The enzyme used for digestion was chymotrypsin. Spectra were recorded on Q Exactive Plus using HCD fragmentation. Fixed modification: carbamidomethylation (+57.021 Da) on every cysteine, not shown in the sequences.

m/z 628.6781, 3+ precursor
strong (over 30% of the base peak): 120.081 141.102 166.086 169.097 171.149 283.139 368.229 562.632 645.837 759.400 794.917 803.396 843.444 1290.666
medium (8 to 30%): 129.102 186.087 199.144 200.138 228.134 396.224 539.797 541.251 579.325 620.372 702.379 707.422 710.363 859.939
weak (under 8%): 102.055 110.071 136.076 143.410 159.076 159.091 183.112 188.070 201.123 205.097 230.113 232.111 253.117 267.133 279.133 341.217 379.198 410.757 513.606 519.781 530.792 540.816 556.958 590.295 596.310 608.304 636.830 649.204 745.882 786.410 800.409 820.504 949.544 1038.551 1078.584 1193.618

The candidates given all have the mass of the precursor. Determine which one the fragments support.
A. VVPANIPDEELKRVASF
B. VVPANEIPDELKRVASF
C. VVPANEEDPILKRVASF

Best fit: A
The number of matched b and y ions is 17 for A, 12 for B and 11 for C.

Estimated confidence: very high, 99%
Peak identities: 645.837 y11^2+; 562.632 y15^3+; 171.149 a2; 283.139 PAN internal; 1290.666 y11; 120.081 imm F; 166.086 y1; 843.444 y15^2+; 794.917 y14^2+; 141.102 PA-28 internal; 759.400 y13^2+; 169.097 PA internal; 396.224 PANI internal; 199.144 b2; 200.138 NI-28 internal; 539.797 y9^2+; 702.379 y12^2+; 186.087 AN internal; 228.134 NI internal; 579.325 y5; 707.422 y6; 1078.584 y9; 608.304 PANIPD internal; 820.504 y7; 949.544 y8; 253.117 y2; 102.055 imm E; 636.830 y11-18^2+; 159.076 AS internal; 410.757 y7^2+; 1193.618 y10; 786.410 y14-17^2+; 530.792 y9-18^2+